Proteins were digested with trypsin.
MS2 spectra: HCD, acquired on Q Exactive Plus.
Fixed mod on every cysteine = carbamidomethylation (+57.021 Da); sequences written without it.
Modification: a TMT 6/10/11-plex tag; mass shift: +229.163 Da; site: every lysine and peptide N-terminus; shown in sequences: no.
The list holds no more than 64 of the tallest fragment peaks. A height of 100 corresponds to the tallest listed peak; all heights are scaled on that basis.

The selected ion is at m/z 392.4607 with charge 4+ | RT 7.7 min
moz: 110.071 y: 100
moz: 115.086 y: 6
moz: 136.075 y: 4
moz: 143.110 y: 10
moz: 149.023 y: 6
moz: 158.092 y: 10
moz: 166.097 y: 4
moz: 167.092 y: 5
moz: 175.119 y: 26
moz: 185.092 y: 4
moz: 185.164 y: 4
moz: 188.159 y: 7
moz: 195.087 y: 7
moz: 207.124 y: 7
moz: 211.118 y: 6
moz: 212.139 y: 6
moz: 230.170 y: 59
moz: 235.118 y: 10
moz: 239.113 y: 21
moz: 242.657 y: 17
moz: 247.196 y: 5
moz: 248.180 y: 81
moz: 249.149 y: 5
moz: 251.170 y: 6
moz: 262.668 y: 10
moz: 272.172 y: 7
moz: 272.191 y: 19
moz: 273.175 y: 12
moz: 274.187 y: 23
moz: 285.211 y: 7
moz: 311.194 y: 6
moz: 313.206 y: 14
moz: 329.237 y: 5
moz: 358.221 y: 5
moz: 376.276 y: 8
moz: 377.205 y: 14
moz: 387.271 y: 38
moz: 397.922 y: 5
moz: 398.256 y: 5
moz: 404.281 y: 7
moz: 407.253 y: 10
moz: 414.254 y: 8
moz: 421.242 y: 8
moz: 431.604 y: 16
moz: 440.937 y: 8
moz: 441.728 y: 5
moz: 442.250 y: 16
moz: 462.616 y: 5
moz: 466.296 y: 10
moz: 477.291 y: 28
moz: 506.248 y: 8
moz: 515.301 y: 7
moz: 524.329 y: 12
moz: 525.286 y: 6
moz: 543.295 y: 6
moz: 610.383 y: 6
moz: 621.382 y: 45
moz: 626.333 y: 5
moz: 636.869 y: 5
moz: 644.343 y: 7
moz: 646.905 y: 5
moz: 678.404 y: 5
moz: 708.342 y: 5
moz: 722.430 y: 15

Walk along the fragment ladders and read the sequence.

For the precursor at m/z 392.4607 in charge state 4+, the neutral mass is 1565.814 Da.

y-ion series, C-terminus onward, starting at 19.018 (water plus a proton):
y1 175.119: +156.101 = R
y2 274.187: +99.068 = V
y3 387.271: +113.084 = L/I
y4 524.329: +137.058 = H
y5 621.382: +97.053 = P
y6 722.430: +101.048 = T
MH+ minus the last y ion: 844.39 = a gap (residues unknown)

b ladder, read from the N-terminal end, beginning with a proton (1.007):
b1 377.205: +376.198 = M(+15.99) with the terminal +229.16
b2 506.248: +129.043 = E
b4 708.342: +202.094 = a mass that would fit A + M, or T + T

From b 708.342, y 722.430 and the neutral mass: 137.06 = H

Reading, N- to C-terminus: M[Oxidation]E(202.094 Da)HTPHLVR (unresolved stretches are given as masses). L stands for leucine or isoleucine, which have the same mass.

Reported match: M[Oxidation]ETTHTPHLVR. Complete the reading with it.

202.094: TT, 202.095 by calculation
Total: 1565.819 Da calculated, 1565.814 Da from the precursor.

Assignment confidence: firm, 99%
Peak labels: H immonium 110.071; y1-17 158.092; y1 175.119; whole tag 230.170; y4^2 262.668; y2 274.187; y5^2 311.194; b1 377.205; y3 387.271; y7-18^2 421.242; b2-64 442.250; b2 506.248; y4 524.329; b3-64 543.295; y5 621.382; b4-64 644.343; b4 708.342; y6 722.430